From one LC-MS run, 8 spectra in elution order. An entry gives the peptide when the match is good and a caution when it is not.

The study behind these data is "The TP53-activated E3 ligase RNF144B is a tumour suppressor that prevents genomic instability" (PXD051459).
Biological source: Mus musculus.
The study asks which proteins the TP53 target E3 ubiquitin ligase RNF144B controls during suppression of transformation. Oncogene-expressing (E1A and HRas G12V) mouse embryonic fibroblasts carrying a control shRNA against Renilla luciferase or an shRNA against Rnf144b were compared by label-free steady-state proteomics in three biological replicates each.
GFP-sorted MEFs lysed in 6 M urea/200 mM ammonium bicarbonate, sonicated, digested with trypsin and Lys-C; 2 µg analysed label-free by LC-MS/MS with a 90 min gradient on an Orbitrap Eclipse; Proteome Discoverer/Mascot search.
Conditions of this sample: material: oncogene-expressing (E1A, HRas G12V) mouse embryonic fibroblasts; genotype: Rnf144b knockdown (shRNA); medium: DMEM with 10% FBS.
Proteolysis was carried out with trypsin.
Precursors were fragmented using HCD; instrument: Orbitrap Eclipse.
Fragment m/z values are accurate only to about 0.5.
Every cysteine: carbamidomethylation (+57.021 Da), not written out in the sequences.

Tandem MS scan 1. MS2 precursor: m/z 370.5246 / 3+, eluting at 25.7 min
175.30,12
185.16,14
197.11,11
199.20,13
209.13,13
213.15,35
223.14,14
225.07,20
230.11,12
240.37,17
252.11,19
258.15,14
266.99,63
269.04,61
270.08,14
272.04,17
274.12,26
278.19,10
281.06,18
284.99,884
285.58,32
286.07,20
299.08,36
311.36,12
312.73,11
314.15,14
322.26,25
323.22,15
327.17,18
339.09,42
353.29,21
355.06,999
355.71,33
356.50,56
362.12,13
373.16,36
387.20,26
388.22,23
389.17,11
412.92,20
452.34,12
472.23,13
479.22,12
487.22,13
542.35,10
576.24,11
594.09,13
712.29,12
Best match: N(+0.98)GLLSHNPEK - moderate; alternatively NGLLSHN(+0.98)PEK - very low
Fragment matches for the first candidate: 373.16 (y3), 356.50 (y6++), 355.06 (y3-H2O), 269.04 (b3-NH3)

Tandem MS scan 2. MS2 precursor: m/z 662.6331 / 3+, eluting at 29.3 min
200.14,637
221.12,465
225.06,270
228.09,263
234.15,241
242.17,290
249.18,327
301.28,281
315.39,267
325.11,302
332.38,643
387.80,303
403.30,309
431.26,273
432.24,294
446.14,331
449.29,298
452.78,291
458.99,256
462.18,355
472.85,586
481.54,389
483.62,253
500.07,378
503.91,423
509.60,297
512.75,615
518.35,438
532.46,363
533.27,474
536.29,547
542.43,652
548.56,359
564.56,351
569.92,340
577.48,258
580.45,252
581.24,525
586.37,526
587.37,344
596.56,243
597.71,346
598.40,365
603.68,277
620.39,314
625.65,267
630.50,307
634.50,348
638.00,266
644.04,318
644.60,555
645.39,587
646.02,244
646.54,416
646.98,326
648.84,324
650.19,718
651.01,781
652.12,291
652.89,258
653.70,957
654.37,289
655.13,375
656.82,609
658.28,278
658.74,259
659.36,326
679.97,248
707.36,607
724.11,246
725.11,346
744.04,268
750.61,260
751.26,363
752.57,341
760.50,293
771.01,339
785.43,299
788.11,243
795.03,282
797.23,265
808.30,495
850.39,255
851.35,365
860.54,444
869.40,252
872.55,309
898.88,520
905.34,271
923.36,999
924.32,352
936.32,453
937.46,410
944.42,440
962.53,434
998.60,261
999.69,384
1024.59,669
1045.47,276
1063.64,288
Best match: FTFSHSPSATN(+0.98)GTNSTNSK - very high
Fragment matches: 234.15 (y2), 449.29 (y4), 536.29 (y5), 650.19 (y6), 751.26 (y7), 808.30 (y8), 923.36 (y9), 462.18 (y9++), 1024.59 (y10), 512.75 (y10++), 548.56 (y11++), 752.57 (y15++), 869.40 (y17++), 249.18 (b2), 620.39 (b5), 707.36 (b6), 962.53 (b9), 1063.64 (b10), 532.46 (b10++), 431.26 (y4-H2O), 432.24 (y4-NH3), 1045.47 (b10-H2O), 760.50 (b15-H2O++), 221.12 (a2), 656.82 (parent-H2O+++), 924.32 (y9 M+1)

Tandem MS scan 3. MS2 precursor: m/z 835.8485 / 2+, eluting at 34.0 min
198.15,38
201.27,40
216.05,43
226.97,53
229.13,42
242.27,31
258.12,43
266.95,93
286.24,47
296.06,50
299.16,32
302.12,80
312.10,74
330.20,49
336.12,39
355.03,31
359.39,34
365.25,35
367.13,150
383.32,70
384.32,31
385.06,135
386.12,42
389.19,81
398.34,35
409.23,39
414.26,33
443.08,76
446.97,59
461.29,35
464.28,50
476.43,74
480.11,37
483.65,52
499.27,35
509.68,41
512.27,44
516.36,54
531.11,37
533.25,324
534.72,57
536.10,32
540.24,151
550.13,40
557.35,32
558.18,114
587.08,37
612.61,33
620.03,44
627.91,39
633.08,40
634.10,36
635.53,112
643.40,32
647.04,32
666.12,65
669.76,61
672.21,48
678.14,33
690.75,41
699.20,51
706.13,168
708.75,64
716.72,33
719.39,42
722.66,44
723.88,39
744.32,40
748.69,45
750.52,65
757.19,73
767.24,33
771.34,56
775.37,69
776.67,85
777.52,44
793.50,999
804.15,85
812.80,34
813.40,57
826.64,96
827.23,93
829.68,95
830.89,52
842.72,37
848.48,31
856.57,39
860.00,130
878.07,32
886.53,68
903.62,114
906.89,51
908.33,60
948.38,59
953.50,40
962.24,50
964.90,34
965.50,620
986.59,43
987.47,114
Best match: GGGGTMNMGDPYGSGGQK - very high
Fragment matches: 389.19 (y4), 533.25 (y6), 793.50 (y8), 965.50 (y10), 229.13 (b4), 330.20 (b5), 461.29 (b6), 706.13 (b8), 312.10 (b5-H2O), 558.18 (b7-NH3), 302.12 (a5), 826.64 (parent-H2O++)

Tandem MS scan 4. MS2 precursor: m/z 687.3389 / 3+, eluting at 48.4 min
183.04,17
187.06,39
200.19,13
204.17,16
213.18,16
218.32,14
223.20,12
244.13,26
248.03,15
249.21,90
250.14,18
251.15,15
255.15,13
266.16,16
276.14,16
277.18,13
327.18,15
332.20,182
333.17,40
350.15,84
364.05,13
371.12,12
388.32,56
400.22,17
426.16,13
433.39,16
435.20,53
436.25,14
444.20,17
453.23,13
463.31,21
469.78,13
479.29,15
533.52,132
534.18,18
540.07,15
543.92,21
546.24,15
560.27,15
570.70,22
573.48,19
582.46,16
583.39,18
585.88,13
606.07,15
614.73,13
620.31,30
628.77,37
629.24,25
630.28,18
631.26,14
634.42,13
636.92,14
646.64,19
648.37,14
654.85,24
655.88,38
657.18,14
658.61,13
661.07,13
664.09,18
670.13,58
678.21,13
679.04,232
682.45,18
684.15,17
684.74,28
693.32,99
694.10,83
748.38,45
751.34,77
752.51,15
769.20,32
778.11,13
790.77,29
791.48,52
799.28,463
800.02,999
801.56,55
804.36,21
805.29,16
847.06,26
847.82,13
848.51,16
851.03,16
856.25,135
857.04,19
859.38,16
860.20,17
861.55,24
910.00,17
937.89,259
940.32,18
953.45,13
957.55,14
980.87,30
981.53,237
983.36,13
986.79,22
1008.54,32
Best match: VSYIPDEQITQGPEN(+0.98)GRR - high
Fragment matches: 388.32 (y3), 693.32 (y12++), 799.28 (y14++), 533.52 (y14+++), 856.25 (y15++), 937.89 (y16++), 980.87 (y17++), 187.06 (b2), 350.15 (b3), 463.31 (b4), 804.36 (b7), 332.20 (b3-H2O), 435.20 (a4)

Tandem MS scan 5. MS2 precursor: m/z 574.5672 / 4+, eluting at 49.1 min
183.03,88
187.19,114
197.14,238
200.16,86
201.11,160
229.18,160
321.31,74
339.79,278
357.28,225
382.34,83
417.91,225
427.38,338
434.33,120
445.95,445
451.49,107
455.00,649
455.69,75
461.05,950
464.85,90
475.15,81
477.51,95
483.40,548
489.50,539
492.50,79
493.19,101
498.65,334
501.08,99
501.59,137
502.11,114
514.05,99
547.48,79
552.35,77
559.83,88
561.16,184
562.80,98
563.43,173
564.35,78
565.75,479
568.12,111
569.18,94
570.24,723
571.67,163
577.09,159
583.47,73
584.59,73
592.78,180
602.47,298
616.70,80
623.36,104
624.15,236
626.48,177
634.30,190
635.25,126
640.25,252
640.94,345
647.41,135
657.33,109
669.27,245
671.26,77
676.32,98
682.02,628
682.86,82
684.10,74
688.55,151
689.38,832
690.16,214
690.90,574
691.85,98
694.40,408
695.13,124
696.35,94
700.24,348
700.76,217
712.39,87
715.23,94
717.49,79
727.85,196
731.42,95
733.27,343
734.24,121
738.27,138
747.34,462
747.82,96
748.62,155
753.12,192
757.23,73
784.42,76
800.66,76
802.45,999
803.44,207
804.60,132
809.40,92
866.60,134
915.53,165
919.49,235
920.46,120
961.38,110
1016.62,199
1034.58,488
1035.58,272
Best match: PVETHNLHTLHTILSTGSPLK - very high
Fragment matches: 357.28 (y3), 602.47 (y6), 689.38 (y7), 802.45 (y8), 915.53 (y9), 1016.62 (y10), 753.12 (y14++), 809.40 (y15++), 866.60 (y16++), 197.14 (b2), 339.79 (b6++), 464.85 (b8++), 640.25 (b11++), 690.90 (b12++), 461.05 (b12+++), 747.34 (b13++), 498.65 (b13+++), 784.42 (y8-H2O), 800.66 (y15-H2O++), 682.02 (b12-H2O++), 427.38 (b11+++ or b4), 570.24 (parent-H2O++++), 803.44 (y8 M+1)

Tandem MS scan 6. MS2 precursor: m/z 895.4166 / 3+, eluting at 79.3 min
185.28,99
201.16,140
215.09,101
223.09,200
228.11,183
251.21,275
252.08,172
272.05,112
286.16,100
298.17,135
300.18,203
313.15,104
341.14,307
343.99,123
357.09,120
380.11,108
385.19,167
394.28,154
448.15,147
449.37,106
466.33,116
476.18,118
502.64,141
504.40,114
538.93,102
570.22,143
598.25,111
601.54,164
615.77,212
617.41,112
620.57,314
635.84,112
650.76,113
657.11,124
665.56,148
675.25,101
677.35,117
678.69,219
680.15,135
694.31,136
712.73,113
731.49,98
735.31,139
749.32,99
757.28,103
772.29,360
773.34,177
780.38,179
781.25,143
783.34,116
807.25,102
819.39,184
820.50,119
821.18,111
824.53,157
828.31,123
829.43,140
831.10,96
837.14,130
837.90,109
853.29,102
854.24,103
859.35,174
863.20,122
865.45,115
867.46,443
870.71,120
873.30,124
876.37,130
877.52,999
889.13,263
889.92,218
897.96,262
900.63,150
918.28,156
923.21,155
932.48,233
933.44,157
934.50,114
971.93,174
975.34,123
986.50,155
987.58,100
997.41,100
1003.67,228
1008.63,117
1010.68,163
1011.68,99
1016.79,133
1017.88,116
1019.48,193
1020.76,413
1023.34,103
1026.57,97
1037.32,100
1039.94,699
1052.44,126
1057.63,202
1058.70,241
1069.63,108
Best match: HLEYYLLHCTPMDSQDSLFASR isolated at M+1 - high
Fragment matches: 341.14 (y6++), 1010.68 (y9), 677.35 (y12++), 876.37 (y15++), 251.21 (b2), 380.11 (b3), 819.39 (b6), 932.48 (b7), 1069.63 (b8), 867.46 (y15-H2O++), 820.50 (b6 M+1), 933.44 (b7 M+1), 1011.68 (y9 M+1)

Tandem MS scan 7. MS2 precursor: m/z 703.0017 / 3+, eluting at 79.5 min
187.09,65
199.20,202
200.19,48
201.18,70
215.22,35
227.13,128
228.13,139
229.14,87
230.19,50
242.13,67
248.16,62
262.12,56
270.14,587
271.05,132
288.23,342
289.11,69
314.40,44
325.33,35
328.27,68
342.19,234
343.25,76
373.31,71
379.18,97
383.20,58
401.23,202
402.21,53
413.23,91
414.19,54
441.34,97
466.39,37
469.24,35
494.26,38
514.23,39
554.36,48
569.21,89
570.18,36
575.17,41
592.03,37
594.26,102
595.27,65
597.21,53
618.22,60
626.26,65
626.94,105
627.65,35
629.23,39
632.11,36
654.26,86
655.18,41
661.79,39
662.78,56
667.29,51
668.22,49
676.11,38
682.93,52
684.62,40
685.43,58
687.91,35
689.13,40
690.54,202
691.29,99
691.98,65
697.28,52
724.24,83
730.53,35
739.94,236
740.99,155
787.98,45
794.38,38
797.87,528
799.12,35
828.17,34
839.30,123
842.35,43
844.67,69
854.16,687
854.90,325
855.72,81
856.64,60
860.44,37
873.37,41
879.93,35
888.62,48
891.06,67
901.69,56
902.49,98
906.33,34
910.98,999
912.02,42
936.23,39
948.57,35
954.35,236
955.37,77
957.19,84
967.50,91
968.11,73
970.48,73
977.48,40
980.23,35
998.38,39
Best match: GGGGGSGLHCAGNGGGGGGGPRVVR - high
Fragment matches: 342.19 (y6++), 839.30 (y18++), 902.49 (y20-H2O++)

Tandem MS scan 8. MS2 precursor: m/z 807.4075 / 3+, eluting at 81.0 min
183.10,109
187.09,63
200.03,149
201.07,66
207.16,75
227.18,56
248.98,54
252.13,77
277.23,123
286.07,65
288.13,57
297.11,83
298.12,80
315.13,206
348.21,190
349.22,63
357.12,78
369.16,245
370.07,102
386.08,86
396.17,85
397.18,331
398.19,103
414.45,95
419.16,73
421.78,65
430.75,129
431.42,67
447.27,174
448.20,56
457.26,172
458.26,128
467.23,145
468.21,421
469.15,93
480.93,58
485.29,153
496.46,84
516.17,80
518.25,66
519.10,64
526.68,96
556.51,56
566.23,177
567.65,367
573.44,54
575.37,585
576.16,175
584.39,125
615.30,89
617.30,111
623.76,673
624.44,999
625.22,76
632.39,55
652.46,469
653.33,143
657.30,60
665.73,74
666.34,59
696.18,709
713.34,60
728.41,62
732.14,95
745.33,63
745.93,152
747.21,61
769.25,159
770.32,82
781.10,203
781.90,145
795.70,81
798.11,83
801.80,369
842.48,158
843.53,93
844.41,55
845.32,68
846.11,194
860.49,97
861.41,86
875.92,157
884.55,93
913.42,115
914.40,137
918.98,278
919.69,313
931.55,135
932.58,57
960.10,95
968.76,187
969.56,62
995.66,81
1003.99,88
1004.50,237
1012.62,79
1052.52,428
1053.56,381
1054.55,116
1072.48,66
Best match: QADVAVFEAVSGPPPADLCHALR - very high
Fragment matches: 288.13 (y2), 496.46 (y4), 884.55 (y7), 1052.52 (y9), 575.37 (y10++), 623.76 (y11++), 652.46 (y12++), 696.18 (y13++), 745.33 (y14++), 781.10 (y15++), 845.32 (y16++), 918.98 (y17++), 968.76 (y18++), 1004.50 (y19++), 200.03 (b2), 315.13 (b3), 485.29 (b5), 584.39 (b6), 860.49 (b8), 931.55 (b9), 183.10 (b2-NH3), 297.11 (b3-H2O), 396.17 (b4-H2O), 397.18 (b4-NH3), 467.23 (b5-H2O), 468.21 (b5-NH3), 713.34 (b7-H2O), 842.48 (b8-H2O), 913.42 (b9-H2O), 914.40 (b9-NH3), 769.25 (y6 or b16++), 801.80 (parent-H2O+++), 398.19 (b4-NH3 M+1), 469.15 (b5-NH3 M+1), 843.53 (b8-H2O M+1), 932.58 (b9 M+1)